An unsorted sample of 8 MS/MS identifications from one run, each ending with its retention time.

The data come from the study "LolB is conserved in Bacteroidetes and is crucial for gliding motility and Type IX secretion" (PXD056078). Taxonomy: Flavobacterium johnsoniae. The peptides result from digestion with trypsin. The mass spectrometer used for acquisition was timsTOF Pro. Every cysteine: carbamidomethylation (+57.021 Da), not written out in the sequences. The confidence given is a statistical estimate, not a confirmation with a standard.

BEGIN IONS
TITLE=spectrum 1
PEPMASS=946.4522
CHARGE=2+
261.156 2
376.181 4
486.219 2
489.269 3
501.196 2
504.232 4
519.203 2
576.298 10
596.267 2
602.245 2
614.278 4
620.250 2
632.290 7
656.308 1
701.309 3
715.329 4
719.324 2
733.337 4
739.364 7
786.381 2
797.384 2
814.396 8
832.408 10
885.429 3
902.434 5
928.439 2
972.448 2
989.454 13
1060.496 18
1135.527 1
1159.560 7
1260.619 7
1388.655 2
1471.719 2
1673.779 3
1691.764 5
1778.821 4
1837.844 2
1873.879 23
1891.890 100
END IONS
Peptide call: ISSDTQTVASYYSLDNK (0.99)
Annotated peaks: y2 (261.156); y3 (376.181); b5-H2O (486.219); y4 (489.269); internal-SYYS (501.196); b5 (504.232); y5 (576.298); b6-H2O (614.278); b6 (632.290); b7-H2O (715.329); b7 (733.337); y6 (739.364); b8-H2O (814.396); b8 (832.408); b9-H2O (885.429); y7 (902.434); b10-H2O (972.448); y8 (989.454); y9 (1060.496); b11-H2O (1135.527); y10 (1159.560); y11 (1260.619); y12 (1388.655); y13-H2O (1471.719); y15-H2O (1673.779); y15 (1691.764); y16 (1778.821); precursor (1891.890)
tR = 31.6 min

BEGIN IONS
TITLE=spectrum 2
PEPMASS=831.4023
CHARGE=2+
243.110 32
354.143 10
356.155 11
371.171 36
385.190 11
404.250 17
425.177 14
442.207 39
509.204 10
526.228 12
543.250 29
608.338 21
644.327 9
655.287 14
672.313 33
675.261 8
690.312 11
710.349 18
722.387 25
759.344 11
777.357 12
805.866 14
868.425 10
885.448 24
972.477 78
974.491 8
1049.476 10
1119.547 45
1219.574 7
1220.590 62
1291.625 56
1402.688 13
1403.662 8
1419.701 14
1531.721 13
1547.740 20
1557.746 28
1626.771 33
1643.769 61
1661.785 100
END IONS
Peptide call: NQQATFSYNGFSGIK (0.99)
Annotated peaks: b2 (243.110); b3-NH3 (354.143); b3 (371.171); y4 (404.250); b4-NH3 (425.177); b4 (442.207); b5-NH3 (526.228); b5 (543.250); y6 (608.338); b6-H2O (672.313); b6 (690.312); y13²⁺ (710.349); y7 (722.387); b7-H2O (759.344); b7 (777.357); y8-NH3 (868.425); y8 (885.448); y9 (972.477); y10 (1119.547); y11 (1220.590); y12 (1291.625); y13-NH3 (1402.688); y13 (1419.701); y14 (1547.740); precursor (1661.785)
tR = 35.7 min

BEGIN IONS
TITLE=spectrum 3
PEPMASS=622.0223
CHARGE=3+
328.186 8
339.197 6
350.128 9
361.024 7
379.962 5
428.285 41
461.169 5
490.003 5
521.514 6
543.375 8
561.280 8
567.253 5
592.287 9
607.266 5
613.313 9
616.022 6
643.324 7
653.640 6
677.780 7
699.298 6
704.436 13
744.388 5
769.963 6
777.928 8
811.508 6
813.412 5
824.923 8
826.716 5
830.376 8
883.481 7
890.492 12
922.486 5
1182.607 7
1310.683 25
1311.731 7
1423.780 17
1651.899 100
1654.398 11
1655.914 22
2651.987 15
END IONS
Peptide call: VIDIIKEYGEYIPLAK (0.99)
Annotated peaks: b3 (328.186); y4 (428.285); precursor-H2O³⁺ (616.022); y6 (704.436); b7 (811.508); y8 (890.492); y10 (1182.607); y11 (1310.683); y12 (1423.780); y14 (1651.899)
tR = 49.2 min

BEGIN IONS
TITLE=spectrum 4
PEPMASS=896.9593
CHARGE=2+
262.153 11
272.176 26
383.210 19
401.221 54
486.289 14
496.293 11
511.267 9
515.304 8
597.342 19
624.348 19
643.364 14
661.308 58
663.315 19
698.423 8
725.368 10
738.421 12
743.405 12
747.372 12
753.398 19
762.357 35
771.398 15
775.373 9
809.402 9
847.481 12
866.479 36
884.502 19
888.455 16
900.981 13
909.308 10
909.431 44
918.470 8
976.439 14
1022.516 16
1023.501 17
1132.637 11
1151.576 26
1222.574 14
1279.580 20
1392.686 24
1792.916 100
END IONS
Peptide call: IWTIGAEIFTPCAASR (0.99)
Annotated peaks: y2 (262.153); a2 (272.176); b3-H2O (383.210); b3 (401.221); b4-H2O (496.293); b6-H2O (624.348); y6 (661.308); a7 (743.405); y14²⁺ (747.372); b7-H2O (753.398); y7 (762.357); b7 (771.398); b8-H2O (866.479); b8 (884.502); precursor-NH3²⁺ (888.455); y8 (909.431); y9 (1022.516); y11 (1222.574); y13 (1392.686); precursor (1792.916)
tR = 51.0 min

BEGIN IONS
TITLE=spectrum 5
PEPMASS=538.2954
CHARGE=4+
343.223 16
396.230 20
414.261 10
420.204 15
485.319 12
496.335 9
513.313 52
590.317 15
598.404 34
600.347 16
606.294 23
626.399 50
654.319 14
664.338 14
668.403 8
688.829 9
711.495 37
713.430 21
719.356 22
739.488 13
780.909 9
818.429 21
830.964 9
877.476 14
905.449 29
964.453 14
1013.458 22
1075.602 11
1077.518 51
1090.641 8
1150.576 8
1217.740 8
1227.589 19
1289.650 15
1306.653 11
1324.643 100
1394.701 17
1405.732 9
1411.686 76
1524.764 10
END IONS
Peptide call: RKVEILSPANHSVEVNTEK (0.99)
Annotated peaks: a4 (485.319); b4 (513.313); y5 (590.317); a5 (598.404); b5 (626.399); y12-NH3²⁺ (654.319); y6 (719.356); b6 (739.488); y7 (818.429); y8 (905.449); b10-H2O (1090.641); y11 (1227.589); y12-H2O (1306.653); y12 (1324.643); y13 (1411.686); y14 (1524.764)
tR = 21.2 min

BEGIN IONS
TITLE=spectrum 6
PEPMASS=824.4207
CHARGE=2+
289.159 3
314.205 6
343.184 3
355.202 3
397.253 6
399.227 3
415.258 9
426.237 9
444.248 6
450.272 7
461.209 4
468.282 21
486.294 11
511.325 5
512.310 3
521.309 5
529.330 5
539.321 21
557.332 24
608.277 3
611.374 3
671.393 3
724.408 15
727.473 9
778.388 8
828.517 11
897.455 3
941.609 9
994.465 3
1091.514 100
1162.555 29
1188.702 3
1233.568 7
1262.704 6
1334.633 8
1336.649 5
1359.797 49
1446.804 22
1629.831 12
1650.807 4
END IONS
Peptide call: SILTAAPTDGLFGDNR (0.99)
Annotated peaks: y2 (289.159); b3 (314.205); b4 (415.258); y4 (461.209); b5-H2O (468.282); b5 (486.294); b6-H2O (539.321); b6 (557.332); y5 (608.277); y7 (778.388); y9 (994.465); y10 (1091.514); y11 (1162.555); y12 (1233.568); y13 (1334.633)
Likely co-fragmented peptide: SISPGTYITPTVLVAK [z=2] - y7 (727.473); y8 (828.517); y9 (941.609); y13 (1359.797)
tR = 43.8 min

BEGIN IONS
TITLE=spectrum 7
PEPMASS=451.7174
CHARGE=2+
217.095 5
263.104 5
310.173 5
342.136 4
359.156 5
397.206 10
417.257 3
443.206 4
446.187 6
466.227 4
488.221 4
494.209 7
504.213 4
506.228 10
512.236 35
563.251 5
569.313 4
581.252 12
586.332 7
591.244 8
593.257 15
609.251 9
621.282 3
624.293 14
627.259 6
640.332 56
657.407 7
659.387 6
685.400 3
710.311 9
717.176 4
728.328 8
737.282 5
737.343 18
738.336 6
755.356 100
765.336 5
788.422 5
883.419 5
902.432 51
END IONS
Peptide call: FDKDSYK (0.99)
Annotated peaks: b2 (263.104); y2 (310.173); internal-DKD (359.156); y3 (397.206); precursor-NH3²⁺ (443.206); internal-DKDS (446.187); b4-H2O (488.221); b4 (506.228); y4 (512.236); b5 (593.257); y5 (640.332); y6-H2O (737.343); y6-NH3 (738.336); y6 (755.356); precursor (902.432)
tR = 10.1 min

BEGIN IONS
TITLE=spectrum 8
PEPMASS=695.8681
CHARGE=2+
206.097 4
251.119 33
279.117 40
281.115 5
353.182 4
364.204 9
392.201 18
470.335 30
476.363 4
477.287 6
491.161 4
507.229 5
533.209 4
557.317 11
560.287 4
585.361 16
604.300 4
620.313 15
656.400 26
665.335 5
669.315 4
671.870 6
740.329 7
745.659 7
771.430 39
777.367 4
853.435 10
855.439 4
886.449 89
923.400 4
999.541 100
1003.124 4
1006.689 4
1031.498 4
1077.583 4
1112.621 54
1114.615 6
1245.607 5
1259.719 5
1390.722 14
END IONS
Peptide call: MFILDDADPILK (0.99)
Annotated peaks: a2 (251.119); b2 (279.117); a3 (364.204); b3 (392.201); y4 (470.335); y5 (585.361); b5 (620.313); y6 (656.400); y7 (771.430); y8 (886.449); y9 (999.541); y10 (1112.621)
tR = 50.3 min